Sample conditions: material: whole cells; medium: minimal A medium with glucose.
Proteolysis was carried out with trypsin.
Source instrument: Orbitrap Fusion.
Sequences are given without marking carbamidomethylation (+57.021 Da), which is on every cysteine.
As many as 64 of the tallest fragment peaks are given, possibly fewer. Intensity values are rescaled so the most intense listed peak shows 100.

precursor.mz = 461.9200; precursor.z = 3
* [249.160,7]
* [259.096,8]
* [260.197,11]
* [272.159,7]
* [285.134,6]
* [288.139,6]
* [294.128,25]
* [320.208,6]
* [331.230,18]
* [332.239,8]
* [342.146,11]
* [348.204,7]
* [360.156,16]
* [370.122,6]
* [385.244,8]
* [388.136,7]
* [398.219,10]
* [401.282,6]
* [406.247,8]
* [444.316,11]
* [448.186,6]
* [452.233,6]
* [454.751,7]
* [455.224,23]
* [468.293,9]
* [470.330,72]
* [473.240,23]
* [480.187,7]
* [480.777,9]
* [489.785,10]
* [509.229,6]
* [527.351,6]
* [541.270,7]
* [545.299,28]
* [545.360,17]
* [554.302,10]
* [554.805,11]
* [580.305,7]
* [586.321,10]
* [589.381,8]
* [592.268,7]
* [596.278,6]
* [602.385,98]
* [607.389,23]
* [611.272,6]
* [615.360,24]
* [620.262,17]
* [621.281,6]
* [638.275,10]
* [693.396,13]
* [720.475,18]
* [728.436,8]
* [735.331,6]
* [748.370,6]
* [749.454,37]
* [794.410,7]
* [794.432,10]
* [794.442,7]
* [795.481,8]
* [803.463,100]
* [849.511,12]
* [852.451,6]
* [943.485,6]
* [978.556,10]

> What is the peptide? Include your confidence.
YIEEEIHPILK
Estimated probability: 99%
Also possible: none

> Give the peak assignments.
y2 260.197
y4 470.330
y5 607.389
y6 720.475
y7 849.511
y8 978.556
y8^2+ 489.785
y9^2+ 554.302
y8-H2O^2+ 480.777
y9-H2O^2+ 545.299
a2 249.160
internal-IHP 348.204
internal-EEE-H2O 370.122
internal-EEE 388.136
internal-EEIH 509.229
y9^2+ isotope 554.805

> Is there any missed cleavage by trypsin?
None present.

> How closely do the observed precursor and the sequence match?
The error is -4.6 ppm relative to the theoretical m/z of 461.9221.